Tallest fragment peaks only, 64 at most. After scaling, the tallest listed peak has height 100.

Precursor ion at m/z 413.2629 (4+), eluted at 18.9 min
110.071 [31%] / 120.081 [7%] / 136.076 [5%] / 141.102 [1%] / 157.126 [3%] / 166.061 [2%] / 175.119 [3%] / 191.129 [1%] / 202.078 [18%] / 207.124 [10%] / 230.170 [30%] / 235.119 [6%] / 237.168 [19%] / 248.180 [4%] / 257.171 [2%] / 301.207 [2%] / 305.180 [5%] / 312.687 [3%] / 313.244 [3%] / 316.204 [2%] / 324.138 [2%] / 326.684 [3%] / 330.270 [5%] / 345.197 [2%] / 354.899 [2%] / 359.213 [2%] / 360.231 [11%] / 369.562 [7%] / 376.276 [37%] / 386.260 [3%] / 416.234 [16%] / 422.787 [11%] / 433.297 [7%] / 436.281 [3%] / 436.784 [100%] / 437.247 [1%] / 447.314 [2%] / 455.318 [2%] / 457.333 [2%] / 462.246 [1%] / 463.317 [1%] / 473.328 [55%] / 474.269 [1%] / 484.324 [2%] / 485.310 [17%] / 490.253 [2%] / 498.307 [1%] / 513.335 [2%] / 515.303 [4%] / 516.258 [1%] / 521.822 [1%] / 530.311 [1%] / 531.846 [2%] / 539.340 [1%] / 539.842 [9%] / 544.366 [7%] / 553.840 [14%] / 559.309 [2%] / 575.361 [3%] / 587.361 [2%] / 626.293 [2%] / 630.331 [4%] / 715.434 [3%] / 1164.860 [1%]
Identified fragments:
376.276: y1+ +K[TMT6plex]
473.328: y2+ +P
237.168: y2++
544.366: y3+ +A
301.207: b1+ +[TMT6plex]-A
416.234: b2+ +D
515.303: b3+ +V
436.784: b4++ +K[TMT6plex]
485.310: b5++ +P
553.840: b6++ +H
369.562: b6+++
455.318: y2-H2O+
207.124: PH-CO internal
235.119: PH internal
457.333: VK[TMT6plex] internal
110.071: imm. H
230.170: whole tag
Candidates:
1. [TMT6plex]-ADVK[TMT6plex]PHAPK[TMT6plex] | almost certain
Modifications: a TMT 6/10/11-plex tag on the N-terminus, a TMT 6/10/11-plex tag on K4 and a TMT 6/10/11-plex tag on K9 | Calculated mass: 1649.0233 Da | Precursor error: -0.5 ppm | Intensity explained: 70% | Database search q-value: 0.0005 | Measured neutral mass: 1649.022 Da | Order not shown by the fragments: none

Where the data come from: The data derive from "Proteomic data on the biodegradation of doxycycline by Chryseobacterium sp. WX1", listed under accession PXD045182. Organism of origin: Chryseobacterium sp. P567. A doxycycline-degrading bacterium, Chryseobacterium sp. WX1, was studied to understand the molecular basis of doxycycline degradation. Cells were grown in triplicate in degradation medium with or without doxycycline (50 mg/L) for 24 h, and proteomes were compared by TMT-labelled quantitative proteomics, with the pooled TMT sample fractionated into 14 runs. Digestion protease: trypsin. Instrument = Orbitrap Exploris 480; fragmentation = HCD.